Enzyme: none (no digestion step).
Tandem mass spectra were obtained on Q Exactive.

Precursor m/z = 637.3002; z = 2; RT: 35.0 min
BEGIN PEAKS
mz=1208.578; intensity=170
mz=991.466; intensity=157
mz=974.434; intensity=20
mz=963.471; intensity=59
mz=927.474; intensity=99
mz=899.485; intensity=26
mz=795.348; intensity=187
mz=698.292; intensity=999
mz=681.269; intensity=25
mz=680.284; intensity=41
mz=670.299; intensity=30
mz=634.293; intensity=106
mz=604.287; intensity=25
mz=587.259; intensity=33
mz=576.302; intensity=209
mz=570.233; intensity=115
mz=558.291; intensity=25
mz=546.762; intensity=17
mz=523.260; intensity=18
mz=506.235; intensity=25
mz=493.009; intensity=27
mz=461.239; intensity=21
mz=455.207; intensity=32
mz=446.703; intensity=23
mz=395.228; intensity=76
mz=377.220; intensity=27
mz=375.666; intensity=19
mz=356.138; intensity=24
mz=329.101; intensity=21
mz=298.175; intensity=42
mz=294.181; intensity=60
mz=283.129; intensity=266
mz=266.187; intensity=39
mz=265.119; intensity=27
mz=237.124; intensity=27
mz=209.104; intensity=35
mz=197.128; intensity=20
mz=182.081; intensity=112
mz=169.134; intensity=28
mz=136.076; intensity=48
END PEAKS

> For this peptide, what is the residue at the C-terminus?
Y (tyrosine).

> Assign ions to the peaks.
- 698.292: b6+
- 283.129: y2+
- 576.302: y5+
- 795.348: b7+
- 991.466: b9+
- 570.233: b5+
- 182.081: y1+
- 634.293: b6-CH4SO+
- 927.474: b9-CH4SO+
- 395.228: int PPVT
- 294.181: int PPV
- 963.471: a9+
- 136.076: Y immonium
- 298.175: int PVT
- 680.284: b6-H2O+
- 209.104: b2+
- 455.207: b4+
- 670.299: a6+
- 169.134: int PV-CO
- 265.119: y2-H2O+
- 506.235: b5-CH4SO+
- 681.269: b6-NH3+
- 558.291: y5-H2O+
- 356.138: b3+
- 446.703: b8++
- 461.239: y4-H2O+
- 197.128: int PV
- 974.434: b9-NH3+
- 546.762: b10++

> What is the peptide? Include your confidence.
HAM[Oxidation]VDQPPVTY
Estimated probability: 99%
Next best: none

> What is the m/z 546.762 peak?
At m/z 546.762: b10++, corresponding to the first 10 residues (HAMVDQPPVT), charge 2+.

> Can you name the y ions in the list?
y1, y2 and y5.